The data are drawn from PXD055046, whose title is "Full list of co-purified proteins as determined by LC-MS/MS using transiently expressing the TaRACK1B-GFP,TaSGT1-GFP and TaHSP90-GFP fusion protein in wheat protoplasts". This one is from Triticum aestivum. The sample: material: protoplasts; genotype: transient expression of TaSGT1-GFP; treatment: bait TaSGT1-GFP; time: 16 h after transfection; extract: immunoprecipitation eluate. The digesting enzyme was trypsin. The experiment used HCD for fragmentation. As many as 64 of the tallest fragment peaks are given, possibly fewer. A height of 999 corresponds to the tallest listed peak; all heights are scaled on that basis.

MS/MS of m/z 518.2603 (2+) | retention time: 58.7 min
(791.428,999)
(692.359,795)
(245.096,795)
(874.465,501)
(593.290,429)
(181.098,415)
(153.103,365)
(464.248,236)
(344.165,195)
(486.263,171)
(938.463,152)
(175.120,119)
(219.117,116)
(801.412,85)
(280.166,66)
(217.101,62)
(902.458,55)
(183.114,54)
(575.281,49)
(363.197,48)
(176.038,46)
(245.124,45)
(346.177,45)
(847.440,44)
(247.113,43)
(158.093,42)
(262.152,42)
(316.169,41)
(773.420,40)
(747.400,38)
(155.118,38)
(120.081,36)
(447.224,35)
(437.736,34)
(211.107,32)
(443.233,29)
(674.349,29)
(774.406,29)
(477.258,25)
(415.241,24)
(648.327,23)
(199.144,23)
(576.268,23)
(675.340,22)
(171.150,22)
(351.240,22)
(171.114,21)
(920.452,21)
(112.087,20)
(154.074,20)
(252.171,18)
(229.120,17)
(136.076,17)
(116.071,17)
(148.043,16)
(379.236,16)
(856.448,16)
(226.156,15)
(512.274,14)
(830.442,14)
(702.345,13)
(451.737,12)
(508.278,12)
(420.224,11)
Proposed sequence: PM[Oxidation]VVETTSR - 0.99
Elemental formula: C42H74N12O16S
Theoretical neutral mass: 1034.5066 Da
Precursor error: -0.6 ppm
Matched intensity: 84%
Backbone bonds with an ion: 8 of 8
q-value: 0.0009
Termini: one end was not made by the enzyme
Matched peaks:
(791.428,999) <y7>
(692.359,795) <y6>
(245.096,795) <b2>
(874.465,501) <y8-CH4SO>
(593.290,429) <y5>
(181.098,415) <b2-CH4SO>
(153.103,365) <none>
(464.248,236) <y4>
(344.165,195) <b3>
(486.263,171) <precursor-CH4SO(2+)>
(938.463,152) <y8>
(175.120,119) <y1>
(219.117,116) <int. M[Oxidation]V-CO>
(801.412,85) <none>
(280.166,66) <b3-CH4SO>
(217.101,62) <a2>
(902.458,55) <none>
(183.114,54) <none>
(575.281,49) <y5-H2O>
(363.197,48) <y3>
(176.038,46) <none>
(245.124,45) <y2-NH3>
(346.177,45) <y3-NH3>
(847.440,44) <none>
(247.113,43) <int. M[Oxidation]V>
(158.093,42) <y1-NH3>
(262.152,42) <y2>
(316.169,41) <a3>
(773.420,40) <y7-H2O>
(747.400,38) <none>
(155.118,38) <none>
(120.081,36) <none>
(447.224,35) <y4-NH3>
(437.736,34) <none>
(211.107,32) <int. VE-H2O>
(443.233,29) <b4>
(674.349,29) <y6-H2O>
(774.406,29) <y7-NH3>
(477.258,25) <none>
(415.241,24) <a4>
(648.327,23) <none>
(199.144,23) <int. VV>
(576.268,23) <y5-NH3>
(675.340,22) <none>
(171.150,22) <int. VV-CO>
(351.240,22) <none>
(171.114,21) <none>
(920.452,21) <y8-H2O>
(112.087,20) <imm. R-NH3>
(154.074,20) <none>
(252.171,18) <none>
(229.120,17) <int. VE>
(136.076,17) <none>
(116.071,17) <none>
(148.043,16) <none>
(379.236,16) <b4-CH4SO>
(856.448,16) <none>
(226.156,15) <none>
(512.274,14) <none>
(830.442,14) <none>
(702.345,13) <none>
(451.737,12) <none>
(508.278,12) <b5-CH4SO>
(420.224,11) <none>